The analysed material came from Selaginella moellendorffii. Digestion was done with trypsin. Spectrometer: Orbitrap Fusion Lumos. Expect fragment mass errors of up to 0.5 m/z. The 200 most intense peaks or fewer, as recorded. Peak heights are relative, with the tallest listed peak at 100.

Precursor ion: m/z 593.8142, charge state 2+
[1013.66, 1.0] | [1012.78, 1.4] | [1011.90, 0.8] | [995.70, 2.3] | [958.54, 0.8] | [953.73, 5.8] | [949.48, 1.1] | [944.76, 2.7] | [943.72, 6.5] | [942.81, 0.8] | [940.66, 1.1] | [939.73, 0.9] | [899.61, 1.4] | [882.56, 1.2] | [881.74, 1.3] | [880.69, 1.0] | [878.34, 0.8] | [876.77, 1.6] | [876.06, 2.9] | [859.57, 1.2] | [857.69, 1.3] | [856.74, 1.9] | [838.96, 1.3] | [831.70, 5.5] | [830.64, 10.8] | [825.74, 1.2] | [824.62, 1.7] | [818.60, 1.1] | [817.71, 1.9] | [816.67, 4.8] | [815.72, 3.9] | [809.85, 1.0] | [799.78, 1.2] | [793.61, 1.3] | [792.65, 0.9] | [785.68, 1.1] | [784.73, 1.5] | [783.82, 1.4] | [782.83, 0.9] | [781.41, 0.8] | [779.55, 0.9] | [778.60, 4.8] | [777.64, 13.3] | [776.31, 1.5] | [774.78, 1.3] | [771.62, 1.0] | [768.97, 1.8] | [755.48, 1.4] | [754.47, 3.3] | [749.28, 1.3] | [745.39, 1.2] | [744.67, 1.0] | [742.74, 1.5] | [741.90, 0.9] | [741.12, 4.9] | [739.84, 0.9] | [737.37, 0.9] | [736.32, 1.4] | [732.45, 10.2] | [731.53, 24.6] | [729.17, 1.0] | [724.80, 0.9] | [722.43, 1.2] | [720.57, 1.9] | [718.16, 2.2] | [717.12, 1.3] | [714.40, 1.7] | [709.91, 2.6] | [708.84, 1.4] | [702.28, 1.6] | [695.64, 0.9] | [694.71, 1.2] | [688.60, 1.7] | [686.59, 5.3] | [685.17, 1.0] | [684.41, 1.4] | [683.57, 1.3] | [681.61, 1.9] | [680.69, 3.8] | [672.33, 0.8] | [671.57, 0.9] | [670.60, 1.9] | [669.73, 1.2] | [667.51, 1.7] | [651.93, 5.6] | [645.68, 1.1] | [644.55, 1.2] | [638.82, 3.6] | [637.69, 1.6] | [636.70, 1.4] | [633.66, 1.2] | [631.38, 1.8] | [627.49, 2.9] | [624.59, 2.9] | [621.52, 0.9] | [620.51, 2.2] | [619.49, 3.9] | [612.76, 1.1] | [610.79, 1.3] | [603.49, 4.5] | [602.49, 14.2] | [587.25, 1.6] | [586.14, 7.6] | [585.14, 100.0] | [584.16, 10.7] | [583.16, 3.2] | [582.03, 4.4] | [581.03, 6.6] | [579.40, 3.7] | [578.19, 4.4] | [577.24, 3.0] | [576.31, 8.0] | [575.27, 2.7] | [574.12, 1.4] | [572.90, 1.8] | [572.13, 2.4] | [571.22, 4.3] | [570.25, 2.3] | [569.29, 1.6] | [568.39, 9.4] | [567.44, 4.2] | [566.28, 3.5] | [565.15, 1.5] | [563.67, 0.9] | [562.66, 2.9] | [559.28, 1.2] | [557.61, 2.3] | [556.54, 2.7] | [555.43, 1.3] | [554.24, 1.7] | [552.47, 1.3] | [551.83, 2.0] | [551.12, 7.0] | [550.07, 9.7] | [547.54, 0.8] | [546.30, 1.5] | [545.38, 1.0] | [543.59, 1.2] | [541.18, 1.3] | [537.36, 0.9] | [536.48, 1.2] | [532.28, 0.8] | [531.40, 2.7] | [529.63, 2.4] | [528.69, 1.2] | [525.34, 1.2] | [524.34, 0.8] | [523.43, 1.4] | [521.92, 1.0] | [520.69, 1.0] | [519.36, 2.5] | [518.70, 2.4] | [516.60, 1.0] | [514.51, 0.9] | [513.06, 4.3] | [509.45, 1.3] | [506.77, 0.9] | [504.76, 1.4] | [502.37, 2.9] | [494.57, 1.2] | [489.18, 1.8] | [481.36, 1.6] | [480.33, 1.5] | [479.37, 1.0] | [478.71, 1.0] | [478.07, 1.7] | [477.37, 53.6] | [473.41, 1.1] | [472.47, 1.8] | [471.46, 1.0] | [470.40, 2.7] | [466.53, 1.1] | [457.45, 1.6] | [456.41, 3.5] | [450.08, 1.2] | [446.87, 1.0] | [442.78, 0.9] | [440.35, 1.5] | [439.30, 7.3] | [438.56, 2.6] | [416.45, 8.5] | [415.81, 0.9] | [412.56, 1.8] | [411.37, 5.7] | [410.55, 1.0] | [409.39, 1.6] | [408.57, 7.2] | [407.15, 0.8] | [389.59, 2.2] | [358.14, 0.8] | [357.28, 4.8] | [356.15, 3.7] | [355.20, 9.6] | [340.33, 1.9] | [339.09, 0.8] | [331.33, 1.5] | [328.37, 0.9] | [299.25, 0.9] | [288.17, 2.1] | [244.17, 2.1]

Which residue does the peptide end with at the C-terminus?
R, that is, arginine.

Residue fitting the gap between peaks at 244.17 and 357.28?
Spacing 113.11 -> leucine or isoleucine (L/I), residue mass 113.08.

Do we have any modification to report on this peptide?
Negative.

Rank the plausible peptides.
1) QDLVEWQIR (99%)

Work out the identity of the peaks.
416.45 → y3
602.49 → y4
731.53 → y5
830.64 → y6
943.72 → y7
244.17 → b2
357.28 → b3
456.41 → b4
439.30 → b4-NH3
567.44 → b5-H2O
568.39 → b5-NH3
754.47 → b6-NH3
995.70 → b8-NH3
585.14 → precursor-H2O²⁺
358.14 → b3 M+1
440.35 → b4-NH3 M+1
569.29 → b5-NH3 M+1
603.49 → y4 M+1
732.45 → y5 M+1
755.48 → b6-NH3 M+1
831.70 → y6 M+1
944.76 → y7 M+1

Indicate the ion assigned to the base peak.
The ion at m/z 585.14 is precursor-H2O²⁺, corresponding to the whole peptide after loss of water.